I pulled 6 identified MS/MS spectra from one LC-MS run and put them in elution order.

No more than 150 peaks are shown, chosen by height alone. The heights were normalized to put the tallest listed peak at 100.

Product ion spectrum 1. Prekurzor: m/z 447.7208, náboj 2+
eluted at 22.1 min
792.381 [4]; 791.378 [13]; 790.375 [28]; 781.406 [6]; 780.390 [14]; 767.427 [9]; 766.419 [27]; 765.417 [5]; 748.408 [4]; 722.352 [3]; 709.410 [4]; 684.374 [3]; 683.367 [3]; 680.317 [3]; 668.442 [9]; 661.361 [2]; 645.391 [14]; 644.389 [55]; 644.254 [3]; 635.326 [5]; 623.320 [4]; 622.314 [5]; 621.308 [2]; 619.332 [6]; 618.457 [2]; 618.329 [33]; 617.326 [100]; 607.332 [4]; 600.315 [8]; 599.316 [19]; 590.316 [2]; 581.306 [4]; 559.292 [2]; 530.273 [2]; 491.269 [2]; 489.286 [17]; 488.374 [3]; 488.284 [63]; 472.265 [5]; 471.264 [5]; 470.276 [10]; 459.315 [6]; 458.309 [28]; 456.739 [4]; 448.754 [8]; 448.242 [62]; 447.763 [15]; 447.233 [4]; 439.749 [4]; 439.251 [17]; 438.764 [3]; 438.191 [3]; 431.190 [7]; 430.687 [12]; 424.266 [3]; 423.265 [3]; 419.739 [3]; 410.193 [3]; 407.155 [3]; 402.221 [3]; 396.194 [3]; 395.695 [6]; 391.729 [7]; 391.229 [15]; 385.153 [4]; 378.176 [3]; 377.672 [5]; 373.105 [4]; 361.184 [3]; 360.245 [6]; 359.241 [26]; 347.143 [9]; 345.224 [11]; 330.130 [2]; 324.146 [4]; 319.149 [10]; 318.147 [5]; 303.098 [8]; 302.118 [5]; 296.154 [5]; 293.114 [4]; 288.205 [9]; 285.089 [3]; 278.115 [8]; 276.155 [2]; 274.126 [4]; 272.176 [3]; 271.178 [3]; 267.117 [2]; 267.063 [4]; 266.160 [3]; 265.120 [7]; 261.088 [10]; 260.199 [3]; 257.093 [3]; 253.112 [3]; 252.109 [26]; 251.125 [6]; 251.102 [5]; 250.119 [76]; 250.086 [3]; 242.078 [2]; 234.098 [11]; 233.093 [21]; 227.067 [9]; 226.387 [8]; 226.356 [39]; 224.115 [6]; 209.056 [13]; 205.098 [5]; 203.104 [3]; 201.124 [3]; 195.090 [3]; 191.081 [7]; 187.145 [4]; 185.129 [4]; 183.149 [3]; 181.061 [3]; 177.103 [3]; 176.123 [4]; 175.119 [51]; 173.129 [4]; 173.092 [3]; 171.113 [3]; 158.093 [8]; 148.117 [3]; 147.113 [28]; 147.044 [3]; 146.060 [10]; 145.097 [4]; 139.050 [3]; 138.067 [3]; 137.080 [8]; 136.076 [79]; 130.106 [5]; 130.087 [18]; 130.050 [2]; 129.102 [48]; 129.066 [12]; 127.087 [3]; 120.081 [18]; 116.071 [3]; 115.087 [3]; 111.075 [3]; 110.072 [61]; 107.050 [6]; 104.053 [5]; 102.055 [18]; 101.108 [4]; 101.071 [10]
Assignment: NYEEALR
Probability: 0.99
Mass error: +3.1 ppm
Share of listed intensity explained: 36%
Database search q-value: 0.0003
Identified fragments: 617.33 = y5 | 136.08 = imm(Y) | 250.12 = a2 | 488.28 = y4 | 175.12 = y1 | 618.33 = y5 isotope | 359.24 = y3 | 599.32 = y5-H2O | 102.06 = imm(E) | 489.29 = y4 isotope | 780.39 = y6 | 470.28 = y4-H2O | 261.09 = b2-NH3 | 288.21 = y2 | 158.09 = y1-NH3 | 600.32 = y5-H2O isotope | 278.12 = b2 | 137.08 = imm(Y) isotope | 251.13 = a2 isotope | 619.33 = y5 2nd isotope | 360.25 = y3 isotope | 176.12 = y1 isotope | 271.18 = y2-NH3 | 407.16 = b3 | 330.13 = EEA internal

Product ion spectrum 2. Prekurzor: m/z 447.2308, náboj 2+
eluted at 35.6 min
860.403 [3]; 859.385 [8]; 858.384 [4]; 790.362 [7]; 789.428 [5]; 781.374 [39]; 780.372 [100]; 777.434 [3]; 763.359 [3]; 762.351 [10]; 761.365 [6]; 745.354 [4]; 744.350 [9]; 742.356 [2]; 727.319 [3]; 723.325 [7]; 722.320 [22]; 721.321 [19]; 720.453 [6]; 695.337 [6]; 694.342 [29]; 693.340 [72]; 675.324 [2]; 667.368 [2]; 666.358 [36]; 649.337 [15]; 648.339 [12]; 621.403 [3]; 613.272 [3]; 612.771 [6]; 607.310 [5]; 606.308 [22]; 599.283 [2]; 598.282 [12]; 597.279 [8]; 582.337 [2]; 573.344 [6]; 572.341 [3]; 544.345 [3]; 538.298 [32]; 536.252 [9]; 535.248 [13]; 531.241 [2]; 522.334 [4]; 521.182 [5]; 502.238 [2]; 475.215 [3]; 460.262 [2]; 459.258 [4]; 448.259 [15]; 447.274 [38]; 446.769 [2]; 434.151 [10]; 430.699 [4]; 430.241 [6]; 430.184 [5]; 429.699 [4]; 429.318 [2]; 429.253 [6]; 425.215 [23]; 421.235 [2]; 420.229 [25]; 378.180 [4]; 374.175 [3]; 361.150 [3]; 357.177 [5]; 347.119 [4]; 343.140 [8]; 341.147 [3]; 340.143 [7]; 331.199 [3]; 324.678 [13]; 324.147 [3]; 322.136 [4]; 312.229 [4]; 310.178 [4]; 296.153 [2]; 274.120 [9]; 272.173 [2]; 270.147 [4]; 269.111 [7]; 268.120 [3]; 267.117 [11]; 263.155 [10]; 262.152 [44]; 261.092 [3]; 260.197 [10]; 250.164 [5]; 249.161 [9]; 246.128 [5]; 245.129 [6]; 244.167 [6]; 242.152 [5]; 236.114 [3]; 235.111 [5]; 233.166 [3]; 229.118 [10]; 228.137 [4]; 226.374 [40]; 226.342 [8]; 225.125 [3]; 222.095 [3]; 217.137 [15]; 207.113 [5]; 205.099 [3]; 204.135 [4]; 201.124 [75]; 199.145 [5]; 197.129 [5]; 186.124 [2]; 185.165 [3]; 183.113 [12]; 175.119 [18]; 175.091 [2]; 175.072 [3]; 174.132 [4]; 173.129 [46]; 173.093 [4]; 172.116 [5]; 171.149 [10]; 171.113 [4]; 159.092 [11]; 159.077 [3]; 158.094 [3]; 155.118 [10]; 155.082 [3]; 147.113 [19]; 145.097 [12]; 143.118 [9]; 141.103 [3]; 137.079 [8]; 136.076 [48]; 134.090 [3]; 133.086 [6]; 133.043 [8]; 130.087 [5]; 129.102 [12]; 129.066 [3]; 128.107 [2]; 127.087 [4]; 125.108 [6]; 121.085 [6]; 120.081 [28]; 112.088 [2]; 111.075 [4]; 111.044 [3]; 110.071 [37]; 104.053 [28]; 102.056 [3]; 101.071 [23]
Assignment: LSSWC[Carbamidomethyl]LK
Probability: 0.99
Mass error: -0.7 ppm
Share of listed intensity explained: 34%
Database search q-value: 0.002
Identified fragments: 780.37 = y6 | 201.12 = b2 | 693.34 = y5 | 173.13 = a2 | 781.37 = y6 isotope | 694.34 = y5 isotope | 420.23 = y3 | 606.31 = y4 | 147.11 = y1 | 183.11 = b2-H2O | 129.10 = y1-H2O | 159.09 = imm(W) | 434.15 = SWC[Carbamidomethyl] internal | 260.20 = y2 | 343.14 = SSW-H2O internal | 133.04 = imm(C(cam)) | 607.31 = y4 isotope | 130.09 = y1-NH3 | 521.18 = SSWC[Carbamidomethyl] internal | 270.15 = b3-H2O | 174.13 = a2 isotope | 361.15 = SSW internal | 421.24 = y3 isotope | 675.32 = y5-H2O
Likely co-fragmented peptide: DLQIYSR [z=2] - 175.12 = y1 | 229.12 = b2 | 262.15 = y2 | 357.18 = b3 | 425.22 = y3 | 538.30 = y4 | 666.36 = y5

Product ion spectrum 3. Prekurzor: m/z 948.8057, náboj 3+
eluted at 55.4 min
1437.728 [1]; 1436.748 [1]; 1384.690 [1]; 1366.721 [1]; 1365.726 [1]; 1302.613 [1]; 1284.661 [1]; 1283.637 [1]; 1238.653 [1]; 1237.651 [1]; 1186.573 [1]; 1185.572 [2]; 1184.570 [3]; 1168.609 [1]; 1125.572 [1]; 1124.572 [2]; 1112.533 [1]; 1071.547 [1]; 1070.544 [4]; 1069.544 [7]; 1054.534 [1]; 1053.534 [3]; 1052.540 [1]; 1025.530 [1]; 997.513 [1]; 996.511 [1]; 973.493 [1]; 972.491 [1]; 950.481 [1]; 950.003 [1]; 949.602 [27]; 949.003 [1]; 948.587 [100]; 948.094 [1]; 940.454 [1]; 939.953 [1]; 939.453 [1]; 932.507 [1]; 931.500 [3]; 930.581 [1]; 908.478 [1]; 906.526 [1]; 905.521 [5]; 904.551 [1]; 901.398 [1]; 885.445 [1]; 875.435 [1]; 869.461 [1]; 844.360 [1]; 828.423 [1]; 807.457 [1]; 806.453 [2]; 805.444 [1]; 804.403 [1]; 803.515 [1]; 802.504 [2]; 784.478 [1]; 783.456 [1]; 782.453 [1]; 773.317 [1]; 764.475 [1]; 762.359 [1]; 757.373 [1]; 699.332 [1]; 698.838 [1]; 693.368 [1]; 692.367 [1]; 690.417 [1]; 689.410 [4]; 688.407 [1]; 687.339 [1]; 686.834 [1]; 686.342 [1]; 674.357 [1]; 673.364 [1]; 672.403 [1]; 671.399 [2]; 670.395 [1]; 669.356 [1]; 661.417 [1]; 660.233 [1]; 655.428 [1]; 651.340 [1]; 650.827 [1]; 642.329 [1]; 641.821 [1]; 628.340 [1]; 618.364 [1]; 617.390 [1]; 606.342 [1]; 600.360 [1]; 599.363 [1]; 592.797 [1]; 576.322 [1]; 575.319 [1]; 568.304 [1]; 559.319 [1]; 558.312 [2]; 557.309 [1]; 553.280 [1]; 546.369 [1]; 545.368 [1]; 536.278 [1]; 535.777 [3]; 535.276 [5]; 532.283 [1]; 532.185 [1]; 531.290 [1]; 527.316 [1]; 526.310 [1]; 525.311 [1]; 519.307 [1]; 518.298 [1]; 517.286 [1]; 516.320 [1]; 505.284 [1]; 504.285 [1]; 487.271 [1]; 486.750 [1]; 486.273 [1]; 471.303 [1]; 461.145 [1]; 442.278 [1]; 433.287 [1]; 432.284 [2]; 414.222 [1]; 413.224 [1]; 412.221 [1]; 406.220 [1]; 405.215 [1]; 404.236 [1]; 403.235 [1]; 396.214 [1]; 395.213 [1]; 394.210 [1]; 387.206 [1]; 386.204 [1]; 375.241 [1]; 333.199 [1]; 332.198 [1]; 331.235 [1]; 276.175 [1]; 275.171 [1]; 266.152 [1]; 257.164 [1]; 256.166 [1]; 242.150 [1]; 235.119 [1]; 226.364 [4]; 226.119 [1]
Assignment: VAAPQTTLSSSSTSAATVDPPAWTPSASR
Probability: 0.90
Mass error: +0.5 ppm
Share of listed intensity explained: 13%
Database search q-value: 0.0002
Identified fragments: 1069.54 = y10 | 535.28 = y10 2+ | 1070.54 = y10 isotope | 535.78 = y10 2+ isotope | 1184.57 = y11 | 1185.57 = y11 isotope | 972.49 = y9 | 1071.55 = y10 2nd isotope | 973.49 = y9 isotope | 536.28 = y10 2+ 2nd isotope | 804.40 = y7 | 242.15 = b3 | 1283.64 = y12 | 1384.69 = y13 | 1186.57 = y11 2nd isotope | 875.44 = y8 | 1437.73 = y14-H2O | 486.75 = y9 2+ | 651.34 = b7-H2O | 669.36 = b7 | 1025.53 = b11-H2O | 592.80 = y11 2+ | 553.28 = PPAWT internal | 568.30 = b6 | 266.15 = PPA internal

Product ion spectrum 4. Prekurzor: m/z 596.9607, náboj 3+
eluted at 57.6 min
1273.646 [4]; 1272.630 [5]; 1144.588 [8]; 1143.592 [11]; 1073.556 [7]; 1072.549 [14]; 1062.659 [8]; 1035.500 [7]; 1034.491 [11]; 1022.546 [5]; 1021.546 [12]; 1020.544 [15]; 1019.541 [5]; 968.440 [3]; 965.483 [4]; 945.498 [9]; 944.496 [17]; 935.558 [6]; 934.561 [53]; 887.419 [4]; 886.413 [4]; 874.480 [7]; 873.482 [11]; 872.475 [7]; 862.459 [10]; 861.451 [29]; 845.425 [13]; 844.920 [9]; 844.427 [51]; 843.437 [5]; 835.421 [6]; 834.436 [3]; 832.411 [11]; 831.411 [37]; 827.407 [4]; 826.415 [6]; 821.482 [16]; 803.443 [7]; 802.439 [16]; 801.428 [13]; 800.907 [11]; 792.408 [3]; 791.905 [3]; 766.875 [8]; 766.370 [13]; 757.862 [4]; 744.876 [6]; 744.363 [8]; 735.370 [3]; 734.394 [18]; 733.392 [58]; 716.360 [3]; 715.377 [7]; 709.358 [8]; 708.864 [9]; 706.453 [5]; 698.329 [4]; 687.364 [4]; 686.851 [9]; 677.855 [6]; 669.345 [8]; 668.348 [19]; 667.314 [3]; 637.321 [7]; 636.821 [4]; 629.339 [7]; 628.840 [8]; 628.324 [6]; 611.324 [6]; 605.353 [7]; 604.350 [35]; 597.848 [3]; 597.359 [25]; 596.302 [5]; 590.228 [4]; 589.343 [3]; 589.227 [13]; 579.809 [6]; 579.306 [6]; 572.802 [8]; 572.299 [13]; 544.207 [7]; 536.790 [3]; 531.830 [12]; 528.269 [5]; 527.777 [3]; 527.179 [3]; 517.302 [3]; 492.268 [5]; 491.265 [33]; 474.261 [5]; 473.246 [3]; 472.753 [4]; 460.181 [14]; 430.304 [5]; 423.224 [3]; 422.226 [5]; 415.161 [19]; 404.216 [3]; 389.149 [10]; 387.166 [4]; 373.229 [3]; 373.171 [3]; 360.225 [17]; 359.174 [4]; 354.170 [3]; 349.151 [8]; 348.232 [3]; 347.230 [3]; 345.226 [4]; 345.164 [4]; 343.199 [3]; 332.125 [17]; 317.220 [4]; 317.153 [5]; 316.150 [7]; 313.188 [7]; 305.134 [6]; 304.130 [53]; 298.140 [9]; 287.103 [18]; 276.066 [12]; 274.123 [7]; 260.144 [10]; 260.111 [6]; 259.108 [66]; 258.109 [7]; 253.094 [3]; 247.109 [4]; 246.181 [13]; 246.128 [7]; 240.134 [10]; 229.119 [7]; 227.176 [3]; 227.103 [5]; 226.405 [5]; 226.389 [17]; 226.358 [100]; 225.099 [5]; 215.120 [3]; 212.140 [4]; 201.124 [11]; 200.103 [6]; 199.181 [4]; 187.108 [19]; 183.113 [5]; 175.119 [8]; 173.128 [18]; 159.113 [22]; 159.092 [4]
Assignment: GSLDC[Carbamidomethyl]LAQIYGHEGLR
Probability: 0.90
Mass error: -1.2 ppm
Share of listed intensity explained: 16%
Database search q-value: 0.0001
Identified fragments: 831.41 = y7 | 668.35 = y6 | 944.50 = y8 | 1072.55 = y9 | 766.37 = y13 2+ | 572.30 = y10 2+ | 832.41 = y7 isotope | 1143.59 = y10 | 240.13 = b3-H2O | 945.50 = y8 isotope | 708.86 = y12 2+ | 572.80 = y10 2+ isotope | 175.12 = y1 | 766.88 = y13 2+ isotope | 628.84 = y11 2+ | 1144.59 = y10 isotope | 1073.56 = y9 isotope | 629.34 = y11 2+ isotope | 611.32 = y5 | 528.27 = y9-NH3 2+ | 474.26 = y4 | 472.75 = y8 2+ | 345.23 = y3 | 757.86 = y13-NH3 2+ | 373.17 = b4 | 527.78 = y9-H2O 2+
Likely co-fragmented peptide: MKLDYILGLK [z=2] - 260.14 = b2 | 317.22 = y3 | 373.23 = b3 | 430.30 = y4 | 706.45 = y6 | 821.48 = y7 | 934.56 = y8 | 1062.66 = y9

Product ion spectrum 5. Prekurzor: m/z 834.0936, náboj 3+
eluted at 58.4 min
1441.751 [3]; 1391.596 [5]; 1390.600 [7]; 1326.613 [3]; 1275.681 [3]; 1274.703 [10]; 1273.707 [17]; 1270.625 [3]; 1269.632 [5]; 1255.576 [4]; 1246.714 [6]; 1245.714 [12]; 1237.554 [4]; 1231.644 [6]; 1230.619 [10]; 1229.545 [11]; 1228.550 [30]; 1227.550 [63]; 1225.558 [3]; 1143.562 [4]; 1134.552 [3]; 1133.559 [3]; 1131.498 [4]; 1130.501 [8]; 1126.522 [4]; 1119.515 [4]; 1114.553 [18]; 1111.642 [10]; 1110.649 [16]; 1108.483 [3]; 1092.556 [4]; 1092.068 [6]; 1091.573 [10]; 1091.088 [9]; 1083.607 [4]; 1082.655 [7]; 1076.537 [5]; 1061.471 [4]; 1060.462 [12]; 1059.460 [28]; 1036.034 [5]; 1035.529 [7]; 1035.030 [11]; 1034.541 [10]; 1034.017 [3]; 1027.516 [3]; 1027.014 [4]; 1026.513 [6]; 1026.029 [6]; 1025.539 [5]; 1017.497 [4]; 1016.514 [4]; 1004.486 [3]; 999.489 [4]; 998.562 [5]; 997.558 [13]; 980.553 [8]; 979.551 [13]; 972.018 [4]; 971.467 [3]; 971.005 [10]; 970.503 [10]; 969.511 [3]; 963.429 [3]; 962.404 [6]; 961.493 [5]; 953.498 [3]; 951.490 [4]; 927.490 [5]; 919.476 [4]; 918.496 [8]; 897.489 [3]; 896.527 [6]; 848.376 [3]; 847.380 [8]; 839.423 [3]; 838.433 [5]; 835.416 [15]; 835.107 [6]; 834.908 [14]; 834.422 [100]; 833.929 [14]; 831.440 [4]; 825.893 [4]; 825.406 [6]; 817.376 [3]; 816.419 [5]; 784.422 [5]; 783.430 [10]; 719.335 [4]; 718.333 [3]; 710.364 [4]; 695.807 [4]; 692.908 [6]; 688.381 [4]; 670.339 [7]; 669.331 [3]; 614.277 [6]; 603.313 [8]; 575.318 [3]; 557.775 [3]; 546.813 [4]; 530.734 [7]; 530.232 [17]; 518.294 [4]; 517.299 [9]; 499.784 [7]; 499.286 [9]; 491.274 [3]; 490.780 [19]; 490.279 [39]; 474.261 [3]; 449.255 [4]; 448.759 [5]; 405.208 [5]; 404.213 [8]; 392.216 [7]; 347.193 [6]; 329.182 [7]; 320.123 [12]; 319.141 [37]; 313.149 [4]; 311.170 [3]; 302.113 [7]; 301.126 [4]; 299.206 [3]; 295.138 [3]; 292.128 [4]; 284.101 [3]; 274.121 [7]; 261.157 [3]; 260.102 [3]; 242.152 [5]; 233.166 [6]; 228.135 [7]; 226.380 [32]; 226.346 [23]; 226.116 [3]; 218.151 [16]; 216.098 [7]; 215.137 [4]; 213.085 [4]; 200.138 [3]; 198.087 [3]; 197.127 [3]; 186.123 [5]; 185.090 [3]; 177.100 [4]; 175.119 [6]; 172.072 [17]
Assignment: [Gln->pyro-Glu]-QHRPPALLTLYPAPDEDEAVER
Probability: 0.90
Mass error: +7.8 ppm
Share of listed intensity explained: 38%
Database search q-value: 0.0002
Identified fragments: 1227.55 = y11 | 490.28 = b9-H2O 2+ | 1228.55 = y11 isotope | 1059.46 = y9 | 490.78 = b9-H2O 2+ isotope | 530.23 = y9 2+ | 1273.71 = b11 | 1110.65 = b10 | 979.55 = b9-H2O | 997.56 = b9 | 1060.46 = y9 isotope | 1245.71 = a11 | 1229.55 = y11 2nd isotope | 1274.70 = b11 isotope | 783.43 = b7 | 499.29 = b9 2+ | 1130.50 = y10 | 847.38 = y7 | 980.55 = b9-H2O isotope | 603.31 = y5 | 530.73 = y9 2+ isotope | 392.22 = b7 2+ | 499.78 = b9 2+ isotope | 1082.66 = a10 | 670.34 = b6 | 1390.60 = y12 | 175.12 = y1 | 962.40 = y8 | 896.53 = b8 | 1246.71 = a11 isotope | 614.28 = y11 2+ | 998.56 = b9 isotope | 448.76 = b8 2+ | 1391.60 = y12 isotope | 405.21 = b3 | 546.81 = b10-H2O 2+ | 695.81 = y12 2+ | 951.49 = y17 2+ | 1131.50 = y10 isotope | 1061.47 = y9 2nd isotope | 848.38 = y7 isotope | 718.33 = y6 | 474.26 = y4

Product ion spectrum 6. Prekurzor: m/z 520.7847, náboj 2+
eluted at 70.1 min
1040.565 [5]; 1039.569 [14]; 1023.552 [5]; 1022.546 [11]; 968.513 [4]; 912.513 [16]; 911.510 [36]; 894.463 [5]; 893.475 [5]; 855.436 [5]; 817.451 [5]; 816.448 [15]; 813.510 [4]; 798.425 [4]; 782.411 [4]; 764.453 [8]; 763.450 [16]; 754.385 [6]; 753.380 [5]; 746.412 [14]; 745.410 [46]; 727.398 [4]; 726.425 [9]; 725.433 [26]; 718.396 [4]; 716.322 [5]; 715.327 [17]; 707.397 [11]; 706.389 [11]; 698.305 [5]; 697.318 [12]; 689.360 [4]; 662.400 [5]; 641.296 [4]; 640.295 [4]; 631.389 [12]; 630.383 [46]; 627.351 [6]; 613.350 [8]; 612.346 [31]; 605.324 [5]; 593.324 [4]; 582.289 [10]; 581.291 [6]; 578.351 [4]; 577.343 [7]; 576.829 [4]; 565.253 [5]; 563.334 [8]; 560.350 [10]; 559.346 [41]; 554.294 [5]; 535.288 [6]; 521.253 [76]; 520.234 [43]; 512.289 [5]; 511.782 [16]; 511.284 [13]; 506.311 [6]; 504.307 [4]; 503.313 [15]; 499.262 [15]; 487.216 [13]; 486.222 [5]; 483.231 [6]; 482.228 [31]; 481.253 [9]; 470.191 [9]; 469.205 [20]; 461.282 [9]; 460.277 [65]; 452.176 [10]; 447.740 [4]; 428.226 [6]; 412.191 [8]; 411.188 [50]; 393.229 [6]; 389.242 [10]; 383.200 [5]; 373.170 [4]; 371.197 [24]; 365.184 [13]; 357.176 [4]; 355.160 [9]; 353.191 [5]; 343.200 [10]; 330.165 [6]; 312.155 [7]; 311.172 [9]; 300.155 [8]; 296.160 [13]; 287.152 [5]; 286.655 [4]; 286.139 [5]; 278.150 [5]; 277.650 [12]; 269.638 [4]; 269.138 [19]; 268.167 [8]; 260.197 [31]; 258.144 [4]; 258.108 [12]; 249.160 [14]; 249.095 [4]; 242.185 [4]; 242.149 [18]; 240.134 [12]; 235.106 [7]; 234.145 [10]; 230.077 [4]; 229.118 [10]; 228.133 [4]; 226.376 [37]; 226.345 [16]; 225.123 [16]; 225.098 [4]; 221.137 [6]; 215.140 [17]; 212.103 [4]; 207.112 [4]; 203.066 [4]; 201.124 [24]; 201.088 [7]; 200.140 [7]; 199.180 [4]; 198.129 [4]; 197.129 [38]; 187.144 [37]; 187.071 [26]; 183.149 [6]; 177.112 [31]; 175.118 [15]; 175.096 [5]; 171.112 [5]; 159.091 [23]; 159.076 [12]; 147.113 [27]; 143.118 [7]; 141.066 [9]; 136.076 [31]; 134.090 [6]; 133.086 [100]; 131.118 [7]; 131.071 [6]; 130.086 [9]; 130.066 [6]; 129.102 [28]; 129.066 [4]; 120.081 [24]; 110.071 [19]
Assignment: [Gln->pyro-Glu]-QLADAVAELK
Probability: 0.99
Mass error: -0.1 ppm
Share of listed intensity explained: 32%
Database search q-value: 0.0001
Identified fragments: 460.28 = y4 | 411.19 = b4 | 630.38 = y6 | 745.41 = y7 | 559.35 = y5 | 197.13 = a2 | 260.20 = y2 | 482.23 = b5 | 129.10 = y1-H2O | 147.11 = y1 | 242.15 = AVA internal | 511.78 = prec-H2O 2+ | 225.12 = b2 | 816.45 = y8 | 746.41 = y7 isotope | 296.16 = b3 | 631.39 = y6 isotope | 258.11 = ADA internal | 389.24 = y3 | 560.35 = y5 isotope | 130.09 = y1-NH3 | 461.28 = y4 isotope | 412.19 = b4 isotope | 300.16 = LAD internal | 268.17 = a3 | 483.23 = b5 isotope | 581.29 = b6 | 1040.57 = prec | 817.45 = y8 isotope | 286.14 = DAV internal | 894.46 = b9 | 727.40 = y7-H2O | 242.19 = y2-H2O | 357.18 = ADAV internal | 207.11 = b2-H2O
Likely co-fragmented peptide: EKDNIDITLQWLIQHSK [z=4] - 234.15 = y2 | 258.14 = b2 | 373.17 = b3 | 487.22 = b4 | 499.26 = y4 | 612.35 = y5 | 715.33 = b6 | 725.43 = y6 | 911.51 = y7 | 1039.57 = y8

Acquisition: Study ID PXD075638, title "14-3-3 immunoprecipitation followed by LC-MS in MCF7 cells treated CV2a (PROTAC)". Biological source: Homo sapiens. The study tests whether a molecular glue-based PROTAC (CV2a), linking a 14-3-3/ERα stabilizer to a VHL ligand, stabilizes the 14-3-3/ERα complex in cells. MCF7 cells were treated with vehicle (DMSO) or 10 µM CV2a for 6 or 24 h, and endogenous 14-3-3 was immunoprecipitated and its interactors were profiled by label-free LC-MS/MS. Digestion protease: trypsin. Instrument and fragmentation method: Orbitrap Exploris 480, HCD.